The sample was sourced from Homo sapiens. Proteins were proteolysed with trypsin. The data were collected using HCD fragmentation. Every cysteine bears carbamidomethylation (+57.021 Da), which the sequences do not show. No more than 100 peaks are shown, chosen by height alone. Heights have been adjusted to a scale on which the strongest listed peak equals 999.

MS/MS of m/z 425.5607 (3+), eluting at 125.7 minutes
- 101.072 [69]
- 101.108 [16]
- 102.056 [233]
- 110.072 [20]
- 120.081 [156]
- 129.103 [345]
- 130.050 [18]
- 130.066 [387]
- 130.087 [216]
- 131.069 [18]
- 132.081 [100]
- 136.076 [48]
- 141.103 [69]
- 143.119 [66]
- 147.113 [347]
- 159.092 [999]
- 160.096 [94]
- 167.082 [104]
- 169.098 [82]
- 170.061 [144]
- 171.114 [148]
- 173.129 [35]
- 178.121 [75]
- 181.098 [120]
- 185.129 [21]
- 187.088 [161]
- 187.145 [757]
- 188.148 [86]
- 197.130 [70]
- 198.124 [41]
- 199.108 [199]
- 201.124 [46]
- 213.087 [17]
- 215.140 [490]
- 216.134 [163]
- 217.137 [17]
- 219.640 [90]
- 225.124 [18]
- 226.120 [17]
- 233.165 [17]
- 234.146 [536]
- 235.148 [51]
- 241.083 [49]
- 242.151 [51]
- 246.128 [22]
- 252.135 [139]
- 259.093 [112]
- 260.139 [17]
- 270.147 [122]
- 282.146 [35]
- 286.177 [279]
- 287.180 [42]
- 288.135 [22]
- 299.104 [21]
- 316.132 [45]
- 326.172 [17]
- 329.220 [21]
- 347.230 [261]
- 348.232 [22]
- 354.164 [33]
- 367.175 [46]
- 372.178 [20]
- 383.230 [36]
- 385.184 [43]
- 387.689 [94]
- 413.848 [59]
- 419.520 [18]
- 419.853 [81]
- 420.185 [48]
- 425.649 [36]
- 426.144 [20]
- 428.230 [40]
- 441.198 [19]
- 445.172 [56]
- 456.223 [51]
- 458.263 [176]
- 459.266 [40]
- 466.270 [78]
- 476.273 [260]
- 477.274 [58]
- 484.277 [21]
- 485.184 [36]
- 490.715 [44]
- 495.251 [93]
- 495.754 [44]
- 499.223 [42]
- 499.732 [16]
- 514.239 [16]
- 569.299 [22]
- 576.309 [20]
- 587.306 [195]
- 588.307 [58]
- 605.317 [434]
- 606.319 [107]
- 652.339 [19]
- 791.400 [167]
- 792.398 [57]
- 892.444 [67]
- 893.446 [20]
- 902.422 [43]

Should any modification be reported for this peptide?
Nope.

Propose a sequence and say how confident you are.
TLAPTWEELSK
Reliability: 99%

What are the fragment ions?
101.108 -> immonium K, 102.056 -> immonium E, 129.103 -> y1-H2O, 130.087 -> y1-NH3, 141.103 -> internal-AP-CO, 147.113 -> y1, 159.092 -> immonium W, 160.096 -> immonium W isotope, 169.098 -> internal-AP, 171.114 -> internal-PT-CO, 173.129 -> internal-LS-CO, 181.098 -> internal-PT-H2O, 185.129 -> internal-LA, 187.145 -> a2, 188.148 -> a2 isotope, 197.130 -> b2-H2O, 199.108 -> internal-PT, 201.124 -> internal-LS, 215.140 -> b2, 216.134 -> y2-H2O, 217.137 -> y2-H2O isotope, 234.146 -> y2, 235.148 -> y2 isotope, 241.083 -> internal-EE-H2O, 252.135 -> internal-APT-H2O, 259.093 -> internal-EE, 260.139 -> internal-TW-CO, 270.147 -> internal-APT, 286.177 -> b3, 287.180 -> b3 isotope, 288.135 -> internal-TW, 316.132 -> internal-WE, 329.220 -> y3-H2O, 347.230 -> y3, 348.232 -> y3 isotope, 372.178 -> internal-EEL, 383.230 -> b4, 387.689 -> y6-NH3^2, 445.172 -> internal-WEE, 456.223 -> internal-APTW, 458.263 -> y4-H2O, 459.266 -> y4-H2O isotope, 466.270 -> b5-H2O, 476.273 -> y4, 477.274 -> y4 isotope, 484.277 -> b5, 495.251 -> y8^2, 495.754 -> y8^2 isotope, 605.317 -> y5, 606.319 -> y5 isotope, 791.400 -> y6, 792.398 -> y6 isotope, 892.444 -> y7, 893.446 -> y7 isotope

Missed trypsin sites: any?
None.